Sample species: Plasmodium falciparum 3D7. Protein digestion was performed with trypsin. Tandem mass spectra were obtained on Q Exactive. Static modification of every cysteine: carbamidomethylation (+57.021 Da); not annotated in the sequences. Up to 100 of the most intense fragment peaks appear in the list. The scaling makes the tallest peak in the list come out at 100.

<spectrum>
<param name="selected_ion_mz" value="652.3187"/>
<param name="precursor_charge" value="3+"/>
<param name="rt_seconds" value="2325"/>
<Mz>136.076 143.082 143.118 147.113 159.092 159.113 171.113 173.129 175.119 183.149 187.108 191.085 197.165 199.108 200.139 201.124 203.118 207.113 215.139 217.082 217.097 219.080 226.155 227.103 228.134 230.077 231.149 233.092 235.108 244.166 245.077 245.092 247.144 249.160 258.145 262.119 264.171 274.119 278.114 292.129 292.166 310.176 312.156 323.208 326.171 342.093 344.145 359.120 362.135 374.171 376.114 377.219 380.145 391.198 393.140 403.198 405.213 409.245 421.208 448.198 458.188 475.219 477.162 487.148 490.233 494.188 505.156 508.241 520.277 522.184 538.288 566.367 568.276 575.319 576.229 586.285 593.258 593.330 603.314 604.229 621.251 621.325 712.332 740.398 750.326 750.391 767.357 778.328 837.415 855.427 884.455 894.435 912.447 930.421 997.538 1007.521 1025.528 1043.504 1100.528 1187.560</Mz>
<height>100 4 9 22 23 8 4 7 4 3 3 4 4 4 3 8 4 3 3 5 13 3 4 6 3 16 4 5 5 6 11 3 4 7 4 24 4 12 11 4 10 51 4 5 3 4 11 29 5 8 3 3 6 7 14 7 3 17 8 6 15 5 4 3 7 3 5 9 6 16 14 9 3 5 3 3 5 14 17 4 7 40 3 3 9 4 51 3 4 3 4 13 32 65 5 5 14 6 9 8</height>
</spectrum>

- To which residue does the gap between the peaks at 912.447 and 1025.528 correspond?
  A residue mass of 113.084, that of leucine or isoleucine (L/I), matches the observed gap of 113.081.

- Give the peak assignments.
  immonium Y 136.076
int(GL-28) 143.118
y1 147.113
int(GL) 171.113
int(SI-28) 173.129
int(SI) 201.124
int(FS-28) 207.113
int(ES) 217.082
int(FS-18) 217.097
int(ND) 230.077
int(FS) 235.108
int(DE) 245.077
int(SGL) 258.145
a2 264.171
int(FSG-18) 274.119
int(YN) 278.114
int(FSG) 292.129
b2 292.166
y2 310.176
int(DEV) 344.145
int(NDE) 359.120
int(YES-18) 362.135
int(YES) 380.145
int(LYN) 391.198
int(YND) 393.140
b3-18 403.198
int(IFSG) 405.213
y3 409.245
b3 421.208
int(NDEV) 458.188
b4-18 490.233
b4 508.241
y4-18 520.277
int(YNDE) 522.184
y4 538.288
b10-17(2+) 586.285
a5 593.330
b5-18 603.314
b5 621.325
y6-17 750.326
y6 767.357
b7-18 837.415
b7 855.427
a8 884.455
b8-18 894.435
b8 912.447
y7 930.421
a9 997.538
b9-18 1007.521
b9 1025.528
y8 1043.504
y9 1100.528
y10 1187.560

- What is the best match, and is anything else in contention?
  KYESIFSGLYNDEVYK
Estimated probability: 99%